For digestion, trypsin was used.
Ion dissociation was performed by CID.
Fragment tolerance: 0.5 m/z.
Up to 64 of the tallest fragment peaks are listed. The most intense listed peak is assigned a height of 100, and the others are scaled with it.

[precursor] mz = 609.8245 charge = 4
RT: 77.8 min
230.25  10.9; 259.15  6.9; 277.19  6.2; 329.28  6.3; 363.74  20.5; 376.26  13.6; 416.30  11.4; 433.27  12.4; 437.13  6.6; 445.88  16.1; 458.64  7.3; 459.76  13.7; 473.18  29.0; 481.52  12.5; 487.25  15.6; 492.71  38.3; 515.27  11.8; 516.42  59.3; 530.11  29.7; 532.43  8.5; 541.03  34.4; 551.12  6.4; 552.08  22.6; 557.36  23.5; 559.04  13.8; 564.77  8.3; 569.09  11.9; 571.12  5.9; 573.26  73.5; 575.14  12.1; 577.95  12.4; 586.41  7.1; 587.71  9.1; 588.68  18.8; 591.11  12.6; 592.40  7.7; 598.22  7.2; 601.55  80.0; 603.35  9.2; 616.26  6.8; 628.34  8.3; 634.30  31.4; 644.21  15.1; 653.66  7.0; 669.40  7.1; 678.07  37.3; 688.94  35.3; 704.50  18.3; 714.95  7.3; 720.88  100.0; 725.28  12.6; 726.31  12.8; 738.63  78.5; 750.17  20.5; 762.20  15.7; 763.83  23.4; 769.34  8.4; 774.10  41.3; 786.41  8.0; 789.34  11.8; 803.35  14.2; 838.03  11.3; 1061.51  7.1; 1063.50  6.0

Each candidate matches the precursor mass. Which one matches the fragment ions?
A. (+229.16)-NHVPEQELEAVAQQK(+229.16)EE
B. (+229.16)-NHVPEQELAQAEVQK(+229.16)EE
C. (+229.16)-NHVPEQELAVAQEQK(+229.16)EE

Best fit: A

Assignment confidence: 0.99
Explained peaks: [(259.15, "y2-H2O"), (277.19, "y2"), (445.88, "y5²⁺"), (481.52, "y6²⁺ or b2"), (532.43, "b7²⁺"), (588.68, "b8²⁺"), (616.26, "y3-H2O"), (634.30, "y3"), (653.66, "b9²⁺"), (688.94, "b10²⁺"), (720.88, "b15³⁺"), (738.63, "b11²⁺"), (762.20, "y4"), (774.10, "b12²⁺"), (789.34, "b5-NH3"), (838.03, "b13²⁺"), (1063.50, "b7")]